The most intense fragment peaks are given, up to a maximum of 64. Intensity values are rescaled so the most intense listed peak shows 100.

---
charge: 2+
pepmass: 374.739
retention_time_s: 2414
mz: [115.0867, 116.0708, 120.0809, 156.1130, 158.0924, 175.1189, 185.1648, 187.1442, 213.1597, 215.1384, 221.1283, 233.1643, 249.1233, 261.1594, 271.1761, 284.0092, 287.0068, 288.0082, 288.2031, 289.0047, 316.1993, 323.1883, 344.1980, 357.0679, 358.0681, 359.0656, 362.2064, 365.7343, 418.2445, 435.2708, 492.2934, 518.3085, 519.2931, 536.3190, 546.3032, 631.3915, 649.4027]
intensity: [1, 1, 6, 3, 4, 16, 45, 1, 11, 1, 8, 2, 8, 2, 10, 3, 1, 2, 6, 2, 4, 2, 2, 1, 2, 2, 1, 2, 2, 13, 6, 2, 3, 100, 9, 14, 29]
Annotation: [(175.1189, "y_1 +R"), (288.2031, "y_2 +L"), (435.2708, "y_3 +F"), (536.3190, "y_4 +T"), (649.4027, "y_5 +L"), (213.1597, "b_2 +VL"), (158.0924, "y_1-NH3"), (271.1761, "y_2-NH3"), (418.2445, "y_3-NH3"), (518.3085, "y_4-H2O"), (519.2931, "y_4-NH3"), (631.3915, "y_5-H2O"), (316.1993, "y_5-H2O(2+)"), (185.1648, "a_2"), (365.7343, "precursor-H2O(2+)"), (187.1442, "internal LT-CO"), (215.1384, "internal LT"), (221.1283, "internal TF-CO"), (233.1643, "internal FL-CO"), (249.1233, "internal TF"), (261.1594, "internal FL"), (344.1980, "internal LTF-H2O"), (362.2064, "internal LTF"), (120.0809, "imm. F")]
Best candidate: VLTFLR (50%); alternatively VLTFIR (50%)
These differ only by I and L, which have the same mass.

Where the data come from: The sample material stems from Homo sapiens. The fragmentation method was HCD.